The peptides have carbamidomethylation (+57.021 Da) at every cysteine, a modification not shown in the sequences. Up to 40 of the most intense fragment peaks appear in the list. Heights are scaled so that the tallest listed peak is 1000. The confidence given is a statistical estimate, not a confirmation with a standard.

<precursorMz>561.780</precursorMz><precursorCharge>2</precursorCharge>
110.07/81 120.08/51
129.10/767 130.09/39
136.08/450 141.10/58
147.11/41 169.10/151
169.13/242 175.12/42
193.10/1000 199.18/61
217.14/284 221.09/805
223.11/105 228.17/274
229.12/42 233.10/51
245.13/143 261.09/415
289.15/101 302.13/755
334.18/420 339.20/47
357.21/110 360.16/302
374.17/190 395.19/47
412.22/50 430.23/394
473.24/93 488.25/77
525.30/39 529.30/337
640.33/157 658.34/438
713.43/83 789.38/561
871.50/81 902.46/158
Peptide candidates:
1. GYLMEVKPAN(+0.98) | 99%
PTMs: deamidation on N10 | Monoisotopic mass: 1121.5427 Da | Share of listed intensity explained: 82% | From protein: E3 ubiquitin-protein ligase ZNRF4 (ZNRF4, Q8WWF5) | Taxon: Homo sapiens | Measured neutral mass: 1121.545 Da
Annotation: 136.08 (imm. Y) | 141.10 (internal-PA-28) | 169.10 (internal-PA) | 193.10 (a2) | 217.14 (internal-LM-28) | 221.09 (b2) | 228.17 (internal-VK) | 229.12 (internal-EV) | 233.10 (internal-ME-28) | 245.13 (internal-LM) | 261.09 (internal-ME) | 302.13 (y3) | 334.18 (b3) | 339.20 (internal-EVK-18) | 357.21 (internal-EVK) | 360.16 (internal-MEV) | 374.17 (internal-LME) | 395.19 (y7^2) | 412.22 (y4-18) | 430.23 (y4) | 473.24 (internal-LMEV) | 488.25 (internal-MEVK) | 529.30 (y5) | 640.33 (y6-18) | 658.34 (y6) | 789.38 (y7) | 902.46 (y8)

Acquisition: In terms of species, the sample is from Homo sapiens. The fragments were produced by HCD.